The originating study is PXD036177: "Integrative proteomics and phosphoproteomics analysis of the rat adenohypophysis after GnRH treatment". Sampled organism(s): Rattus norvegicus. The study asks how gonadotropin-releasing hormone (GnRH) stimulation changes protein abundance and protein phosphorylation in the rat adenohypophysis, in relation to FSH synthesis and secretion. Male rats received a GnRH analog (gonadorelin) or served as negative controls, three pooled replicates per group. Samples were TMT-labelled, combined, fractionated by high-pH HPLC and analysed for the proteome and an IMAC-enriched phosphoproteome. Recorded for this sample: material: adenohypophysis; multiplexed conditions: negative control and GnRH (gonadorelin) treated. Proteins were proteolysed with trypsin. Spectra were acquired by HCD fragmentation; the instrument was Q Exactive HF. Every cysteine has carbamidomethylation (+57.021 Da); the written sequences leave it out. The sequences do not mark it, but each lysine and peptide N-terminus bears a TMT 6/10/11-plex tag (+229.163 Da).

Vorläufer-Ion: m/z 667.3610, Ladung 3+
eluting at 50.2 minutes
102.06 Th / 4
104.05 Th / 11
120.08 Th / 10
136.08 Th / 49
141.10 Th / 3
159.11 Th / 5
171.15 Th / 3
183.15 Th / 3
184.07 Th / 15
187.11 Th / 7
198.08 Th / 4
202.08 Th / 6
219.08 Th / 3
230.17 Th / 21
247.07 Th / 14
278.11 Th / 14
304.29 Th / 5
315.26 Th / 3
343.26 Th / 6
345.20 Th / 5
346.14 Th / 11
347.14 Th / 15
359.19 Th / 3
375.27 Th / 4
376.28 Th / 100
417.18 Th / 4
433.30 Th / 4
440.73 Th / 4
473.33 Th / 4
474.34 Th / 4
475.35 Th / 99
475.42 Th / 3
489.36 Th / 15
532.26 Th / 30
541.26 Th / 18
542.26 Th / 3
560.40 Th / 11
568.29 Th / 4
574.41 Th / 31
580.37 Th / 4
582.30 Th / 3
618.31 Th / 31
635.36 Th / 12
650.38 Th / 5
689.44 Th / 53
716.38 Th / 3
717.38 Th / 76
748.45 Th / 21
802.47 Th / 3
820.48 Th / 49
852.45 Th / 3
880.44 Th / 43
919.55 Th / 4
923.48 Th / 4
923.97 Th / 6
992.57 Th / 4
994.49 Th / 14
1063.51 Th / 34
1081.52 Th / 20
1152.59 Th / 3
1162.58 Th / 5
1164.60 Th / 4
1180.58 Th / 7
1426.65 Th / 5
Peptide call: ICDVYNSVMDVVK, 0.99
Backbone bonds with an ion: 11 of 12
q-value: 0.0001
Source protein: FACT complex subunit (Supt16h, D4A4J0)
Location: 322-334
Species: Rattus norvegicus
Fragment annotation:
376.28,y1 +K
475.35,y2 +V
574.41,y3 +V
689.44,y4 +D
820.48,y5 +M
919.55,y6 +V
343.26,b1 +I
618.31,b3 +CD
717.38,b4 +V
880.44,b5 +Y
994.49,b6 +N
1081.52,b7 +S
1180.58,b8 +V
1426.65,b10 +MD
802.47,y5-H2O
1063.51,b7-H2O
1162.58,b8-H2O
315.26,a1
852.45,a5
1152.59,a8
159.11,int(SV-CO)
184.07,int(NS-H2O)
187.11,int(SV)
202.08,int(NS)
219.08,int(MD-CO)
247.07,int(MD)
278.11,int(YN)
346.14,int(VMD)
104.05,immonium M
136.08,immonium Y
230.17,tag ion